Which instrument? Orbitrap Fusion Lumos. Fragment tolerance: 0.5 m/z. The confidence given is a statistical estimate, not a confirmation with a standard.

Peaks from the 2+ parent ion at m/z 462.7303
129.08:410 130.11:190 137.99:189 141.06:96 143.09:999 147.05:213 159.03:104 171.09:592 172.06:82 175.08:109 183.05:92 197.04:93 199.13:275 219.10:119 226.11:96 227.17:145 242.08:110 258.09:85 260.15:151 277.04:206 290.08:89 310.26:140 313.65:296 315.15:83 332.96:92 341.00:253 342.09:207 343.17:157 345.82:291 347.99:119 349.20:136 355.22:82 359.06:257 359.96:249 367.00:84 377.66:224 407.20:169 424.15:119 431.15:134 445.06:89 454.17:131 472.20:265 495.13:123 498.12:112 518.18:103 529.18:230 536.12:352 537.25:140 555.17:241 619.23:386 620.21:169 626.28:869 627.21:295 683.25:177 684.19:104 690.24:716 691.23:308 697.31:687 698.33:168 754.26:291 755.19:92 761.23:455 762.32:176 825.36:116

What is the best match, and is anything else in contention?
VAAM(ox)EM(ox)LK 99%

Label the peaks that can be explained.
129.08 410 y1-18
130.11 190 unknown
137.99 189 unknown
141.06 96 unknown
143.09 999 a2
147.05 213 y1
159.03 104 unknown
171.09 592 b2
172.06 82 unknown
175.08 109 unknown
183.05 92 unknown
197.04 93 unknown
199.13 275 unknown
219.10 119 unknown
226.11 96 unknown
227.17 145 unknown
242.08 110 b3
258.09 85 unknown
260.15 151 y2
277.04 206 unknown
290.08 89 unknown
310.26 140 unknown
313.65 296 unknown
315.15 83 unknown
332.96 92 unknown
341.00 253 unknown
342.09 207 unknown
343.17 157 unknown
345.82 291 unknown
347.99 119 unknown
349.20 136 unknown
355.22 82 unknown
359.06 257 unknown
359.96 249 unknown
367.00 84 unknown
377.66 224 unknown
407.20 169 y3
424.15 119 unknown
431.15 134 unknown
445.06 89 unknown
454.17 131 unknown
472.20 265 unknown
495.13 123 unknown
498.12 112 unknown
518.18 103 b5
529.18 230 unknown
536.12 352 y4
537.25 140 y4 13C
555.17 241 unknown
619.23 386 unknown
620.21 169 unknown
626.28 869 unknown
627.21 295 unknown
683.25 177 y5
684.19 104 unknown
690.24 716 unknown
691.23 308 unknown
697.31 687 unknown
698.33 168 unknown
754.26 291 y6
755.19 92 y6 13C
761.23 455 unknown
762.32 176 unknown
825.36 116 y7

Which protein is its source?
Unconventional myosin-Id (Myo1d, Q63357), residues 804 to 811.

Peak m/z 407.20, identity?
That's y3 at m/z 407.20, in other words the last 3 residues (MLK), charge 1+.